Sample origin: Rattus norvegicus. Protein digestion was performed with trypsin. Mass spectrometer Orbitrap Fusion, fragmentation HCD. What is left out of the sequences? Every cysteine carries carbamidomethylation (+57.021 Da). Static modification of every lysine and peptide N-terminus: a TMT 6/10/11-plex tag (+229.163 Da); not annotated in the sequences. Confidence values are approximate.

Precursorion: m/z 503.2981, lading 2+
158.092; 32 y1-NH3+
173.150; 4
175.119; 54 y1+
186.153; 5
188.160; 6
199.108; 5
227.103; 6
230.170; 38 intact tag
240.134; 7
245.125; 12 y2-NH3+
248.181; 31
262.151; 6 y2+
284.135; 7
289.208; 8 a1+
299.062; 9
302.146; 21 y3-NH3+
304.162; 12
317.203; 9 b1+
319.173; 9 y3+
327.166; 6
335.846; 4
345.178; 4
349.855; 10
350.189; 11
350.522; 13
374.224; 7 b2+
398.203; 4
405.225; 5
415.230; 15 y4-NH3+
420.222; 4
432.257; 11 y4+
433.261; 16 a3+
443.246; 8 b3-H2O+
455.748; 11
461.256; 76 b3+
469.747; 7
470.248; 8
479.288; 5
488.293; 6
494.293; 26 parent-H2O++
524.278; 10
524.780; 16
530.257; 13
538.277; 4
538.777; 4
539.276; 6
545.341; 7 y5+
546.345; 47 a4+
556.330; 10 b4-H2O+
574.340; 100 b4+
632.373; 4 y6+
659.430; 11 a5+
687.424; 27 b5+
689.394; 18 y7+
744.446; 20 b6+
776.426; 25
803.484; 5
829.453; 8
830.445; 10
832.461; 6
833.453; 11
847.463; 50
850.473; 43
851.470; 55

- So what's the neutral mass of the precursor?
  With 1.00728 as the proton mass, (m/z − 1.00728) × 2 = 1004.582 Da.

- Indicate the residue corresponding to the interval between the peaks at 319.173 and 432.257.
  Observed difference: 113.084. Matching residue: leucine or isoleucine (L/I). Residue mass: 113.084.

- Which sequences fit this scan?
  SGSIIGSR
Confidence: very high

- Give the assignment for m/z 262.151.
  At m/z 262.151 the ion is y2+, which denotes the last 2 residues (SR), charge 1+.